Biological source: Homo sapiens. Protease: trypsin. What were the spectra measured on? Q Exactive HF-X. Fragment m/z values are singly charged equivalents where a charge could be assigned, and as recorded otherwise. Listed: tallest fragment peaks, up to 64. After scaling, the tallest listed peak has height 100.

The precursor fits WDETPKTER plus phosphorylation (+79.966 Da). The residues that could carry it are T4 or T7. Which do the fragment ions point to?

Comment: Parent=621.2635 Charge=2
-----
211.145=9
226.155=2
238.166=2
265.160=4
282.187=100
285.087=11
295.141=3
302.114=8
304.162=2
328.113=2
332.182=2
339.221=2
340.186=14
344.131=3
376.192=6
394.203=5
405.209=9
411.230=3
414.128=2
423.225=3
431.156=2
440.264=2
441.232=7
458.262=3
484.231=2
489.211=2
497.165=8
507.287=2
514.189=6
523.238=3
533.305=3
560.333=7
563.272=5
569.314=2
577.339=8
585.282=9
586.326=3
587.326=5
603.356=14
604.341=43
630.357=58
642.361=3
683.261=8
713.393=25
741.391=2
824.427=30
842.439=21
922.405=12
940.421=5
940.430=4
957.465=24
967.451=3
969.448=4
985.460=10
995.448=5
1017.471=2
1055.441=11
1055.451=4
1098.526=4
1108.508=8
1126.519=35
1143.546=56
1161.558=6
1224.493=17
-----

Localized to T4: WDET[Phospho]PKTER. The evidence from y3 at 405.209, y4 at 533.305 and y5 at 630.357 fits T4 and not T7.

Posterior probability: 0.99
Annotated peaks: 304.162 y2, 405.209 y3, 533.305 y4, 630.357 y5, 940.421 y7, 1055.441 y8, 302.114 b2, 431.156 b3, 713.393 y6-98, 842.439 y7-98, 922.405 y7-18, 957.465 y8-98, 514.189 b4-98